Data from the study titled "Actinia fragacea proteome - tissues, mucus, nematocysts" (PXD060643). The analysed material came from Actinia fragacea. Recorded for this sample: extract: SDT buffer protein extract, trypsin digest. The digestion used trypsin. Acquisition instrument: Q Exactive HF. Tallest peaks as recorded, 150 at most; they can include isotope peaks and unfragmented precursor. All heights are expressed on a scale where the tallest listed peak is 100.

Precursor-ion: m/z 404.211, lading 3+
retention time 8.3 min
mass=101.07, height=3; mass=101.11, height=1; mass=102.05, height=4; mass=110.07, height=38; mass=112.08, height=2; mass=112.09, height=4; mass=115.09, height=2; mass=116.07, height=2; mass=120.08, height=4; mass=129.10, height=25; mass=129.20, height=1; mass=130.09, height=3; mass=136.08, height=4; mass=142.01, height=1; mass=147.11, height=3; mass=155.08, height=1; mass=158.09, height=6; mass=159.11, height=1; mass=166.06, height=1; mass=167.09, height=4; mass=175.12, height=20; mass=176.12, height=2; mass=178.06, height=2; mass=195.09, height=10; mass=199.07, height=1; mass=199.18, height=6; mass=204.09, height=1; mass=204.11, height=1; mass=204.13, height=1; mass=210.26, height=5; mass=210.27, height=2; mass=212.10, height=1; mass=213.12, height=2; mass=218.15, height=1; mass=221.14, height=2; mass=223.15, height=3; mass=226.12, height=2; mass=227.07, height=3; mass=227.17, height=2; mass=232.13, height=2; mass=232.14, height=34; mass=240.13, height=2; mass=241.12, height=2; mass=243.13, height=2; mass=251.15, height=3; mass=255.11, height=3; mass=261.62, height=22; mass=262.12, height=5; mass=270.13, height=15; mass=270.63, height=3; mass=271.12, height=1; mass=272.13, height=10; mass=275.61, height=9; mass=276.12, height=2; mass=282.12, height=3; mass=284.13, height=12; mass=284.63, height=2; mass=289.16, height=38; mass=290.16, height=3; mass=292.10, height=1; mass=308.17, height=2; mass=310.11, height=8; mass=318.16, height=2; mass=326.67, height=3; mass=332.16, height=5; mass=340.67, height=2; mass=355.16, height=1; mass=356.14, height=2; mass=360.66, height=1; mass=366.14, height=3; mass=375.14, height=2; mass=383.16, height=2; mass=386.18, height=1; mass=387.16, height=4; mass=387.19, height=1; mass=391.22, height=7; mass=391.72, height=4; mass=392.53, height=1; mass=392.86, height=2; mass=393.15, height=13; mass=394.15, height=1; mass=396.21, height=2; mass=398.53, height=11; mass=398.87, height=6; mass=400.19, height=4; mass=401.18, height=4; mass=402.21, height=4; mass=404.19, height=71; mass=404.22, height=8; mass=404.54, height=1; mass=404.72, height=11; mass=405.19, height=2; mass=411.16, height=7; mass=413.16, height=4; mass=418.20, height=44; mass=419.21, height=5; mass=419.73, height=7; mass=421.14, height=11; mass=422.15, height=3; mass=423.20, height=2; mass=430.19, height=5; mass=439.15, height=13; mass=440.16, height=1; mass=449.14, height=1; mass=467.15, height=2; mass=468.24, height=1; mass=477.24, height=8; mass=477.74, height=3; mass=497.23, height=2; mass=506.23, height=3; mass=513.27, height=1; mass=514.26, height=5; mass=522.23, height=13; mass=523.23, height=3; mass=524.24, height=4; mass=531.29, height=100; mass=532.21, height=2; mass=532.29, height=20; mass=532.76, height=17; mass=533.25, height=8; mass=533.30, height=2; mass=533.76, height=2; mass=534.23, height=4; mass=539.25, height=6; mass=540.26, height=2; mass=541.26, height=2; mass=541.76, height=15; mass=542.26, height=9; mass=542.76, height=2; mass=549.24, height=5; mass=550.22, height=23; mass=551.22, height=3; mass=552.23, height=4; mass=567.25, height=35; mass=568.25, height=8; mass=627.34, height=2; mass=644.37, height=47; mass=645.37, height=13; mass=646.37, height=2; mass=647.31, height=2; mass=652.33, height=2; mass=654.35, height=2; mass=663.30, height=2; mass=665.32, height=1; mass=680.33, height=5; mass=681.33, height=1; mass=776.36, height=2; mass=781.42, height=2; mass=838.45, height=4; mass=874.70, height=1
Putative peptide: KEDGHIIENR (confidence 99%)
Elemental formula: C50H83N17O18 | Explained intensity: 64% | Backbone bonds with an ion: 9 of 9 | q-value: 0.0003 | From protein: Protocadherin-like protein (LOC116305383, A0A6P8IZC5) | Protein positions: 3719-3728
Peak identities: a(1) at 101.11, immonium E at 102.05, immonium H at 110.07, immonium R-NH3 at 112.09, y(1)-NH3 at 158.09, GH-CO internal at 167.09, y(1) at 175.12, GH internal at 195.09, II-CO internal at 199.18, HI-CO internal at 223.15, II internal at 227.17, b(2)-H2O at 240.13, b(2)-NH3 at 241.12, IE internal at 243.13, HI internal at 251.15, y(2)-NH3 at 272.13, b(5)-NH3++ at 275.61, b(5)-NH3++ 13C at 276.12, b(5)++ at 284.13, b(5)++ 13C at 284.63, y(2) at 289.16, y(2) 13C at 290.16, GHI internal at 308.17, DGH internal at 310.11, b(6)-NH3++ at 332.16, b(6)++ at 340.67, b(3)-H2O at 355.16, b(3)-NH3 at 356.14, y(6)++ at 391.22, y(6)++ 13C at 391.72, precursor-NH3+++ at 398.53, precursor-NH3+++ 13C at 398.87, y(3)-H2O at 400.19, y(3)-NH3 at 401.18, b(4)-NH3 at 413.16, y(3) at 418.20, y(3) 13C at 419.21, y(7)++ at 419.73, DGHI internal at 423.20, b(4) at 430.19, EDGH internal at 439.15, EDGH internal 13C at 440.16, y(8)-H2O++ at 468.24, y(8)++ at 477.24, y(8)++ 13C at 477.74, y(4)-H2O at 513.27, y(4)-NH3 at 514.26, y(4) at 531.29, y(4) 13C at 532.29, y(9)-H2O++ at 532.76, y(9)-H2O++ 13C at 533.25, y(4) 13C2 at 533.30, y(9)-H2O++ 13C2 at 533.76, a(5) at 539.25, a(5) 13C at 540.26, y(9)++ at 541.76, y(9)++ 13C at 542.26, y(9)++ 13C2 at 542.76, b(5)-H2O at 549.24, b(5)-NH3 at 550.22, b(5)-NH3 13C at 551.22, b(5) at 567.25, b(5) 13C at 568.25, y(5)-NH3 at 627.34, y(5) at 644.37, y(5) 13C at 645.37, y(5) 13C2 at 646.37, a(6) at 652.33, b(6)-NH3 at 663.30, b(6) at 680.33, b(6) 13C at 681.33, y(6) at 781.42, y(7) at 838.45